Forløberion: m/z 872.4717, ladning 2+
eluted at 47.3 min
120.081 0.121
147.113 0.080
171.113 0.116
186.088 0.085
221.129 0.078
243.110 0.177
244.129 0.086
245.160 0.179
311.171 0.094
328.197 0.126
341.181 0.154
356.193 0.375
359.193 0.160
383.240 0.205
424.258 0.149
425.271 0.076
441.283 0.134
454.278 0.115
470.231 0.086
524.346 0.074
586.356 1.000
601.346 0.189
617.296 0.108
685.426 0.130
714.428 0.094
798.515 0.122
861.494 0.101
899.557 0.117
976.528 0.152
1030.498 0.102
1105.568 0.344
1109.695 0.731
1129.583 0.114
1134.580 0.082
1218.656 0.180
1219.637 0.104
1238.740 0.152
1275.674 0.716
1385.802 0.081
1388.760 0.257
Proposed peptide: LGGQIGLEDFIFAHVK - medium, 75%; alternatively LGGQLGLEDFIFAHVK - very low, 20%
Annotation, taking the likeliest candidate: 147.113 y1, 383.240 y3, 454.278 y4, 601.346 y5, 714.428 y6, 861.494 y7, 976.528 y8, 1105.568 y9, 1218.656 y10, 1275.674 y11, 1388.760 y12, 171.113 b2, 356.193 b4, 328.197 a4, 186.088 internal GQ, 243.110 internal GGQ, 120.081 imm. F

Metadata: The sample under study is from Homo sapiens. Conditions of this sample: run type: fraction series; strain: Hep3B; material: cells; health: hepatocellular carcinoma; method: Q Exactive, data-dependent LC-MS/MS; fraction: fraction 17. Fragmentation type: HCD.